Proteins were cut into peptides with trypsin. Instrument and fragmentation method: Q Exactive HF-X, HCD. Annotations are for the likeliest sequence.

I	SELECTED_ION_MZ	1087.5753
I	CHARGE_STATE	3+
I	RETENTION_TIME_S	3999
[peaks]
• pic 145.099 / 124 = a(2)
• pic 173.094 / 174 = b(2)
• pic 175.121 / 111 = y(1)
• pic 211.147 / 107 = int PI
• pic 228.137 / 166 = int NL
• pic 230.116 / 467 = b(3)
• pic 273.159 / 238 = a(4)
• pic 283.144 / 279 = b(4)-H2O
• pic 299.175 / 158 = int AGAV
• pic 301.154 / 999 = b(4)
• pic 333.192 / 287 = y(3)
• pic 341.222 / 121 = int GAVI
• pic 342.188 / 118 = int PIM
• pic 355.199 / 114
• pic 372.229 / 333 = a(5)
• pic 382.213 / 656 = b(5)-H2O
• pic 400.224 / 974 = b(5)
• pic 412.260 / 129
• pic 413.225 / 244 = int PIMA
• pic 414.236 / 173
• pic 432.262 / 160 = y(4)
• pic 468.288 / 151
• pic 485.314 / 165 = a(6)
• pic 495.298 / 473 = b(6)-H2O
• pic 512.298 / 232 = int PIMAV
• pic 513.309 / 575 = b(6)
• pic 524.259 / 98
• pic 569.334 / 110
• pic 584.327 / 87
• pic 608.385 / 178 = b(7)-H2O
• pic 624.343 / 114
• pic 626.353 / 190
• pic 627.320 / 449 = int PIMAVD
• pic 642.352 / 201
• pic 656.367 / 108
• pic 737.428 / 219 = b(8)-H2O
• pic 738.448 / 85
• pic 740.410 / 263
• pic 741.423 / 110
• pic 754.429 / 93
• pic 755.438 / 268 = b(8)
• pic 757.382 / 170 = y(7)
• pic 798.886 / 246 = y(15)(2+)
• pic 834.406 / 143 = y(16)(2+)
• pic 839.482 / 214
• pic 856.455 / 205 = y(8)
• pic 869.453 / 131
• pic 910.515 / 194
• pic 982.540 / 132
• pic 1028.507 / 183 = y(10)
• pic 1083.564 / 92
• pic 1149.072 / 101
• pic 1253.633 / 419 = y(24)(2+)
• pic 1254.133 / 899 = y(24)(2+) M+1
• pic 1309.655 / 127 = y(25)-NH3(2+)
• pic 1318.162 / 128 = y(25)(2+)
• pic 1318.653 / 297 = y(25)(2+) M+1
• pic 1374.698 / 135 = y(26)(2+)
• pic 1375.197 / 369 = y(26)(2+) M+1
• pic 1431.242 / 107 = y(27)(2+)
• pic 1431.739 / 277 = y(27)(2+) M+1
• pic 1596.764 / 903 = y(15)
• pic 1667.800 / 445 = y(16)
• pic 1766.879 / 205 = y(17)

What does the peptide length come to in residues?
The peptide has 32 residues.

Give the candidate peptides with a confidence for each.
TAGAVILEPIMAVDIVAPEDNLGDVMGHVSAR (prob. 0.99)

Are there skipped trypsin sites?
No, none.

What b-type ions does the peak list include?
b2, b3, b4, b5, b6 and b8.

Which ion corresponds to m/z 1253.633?
m/z 1253.633: y(24)(2+), the last 24 residues (PIMAVDIVAPEDNLGDVMGHVSAR), charge 2+.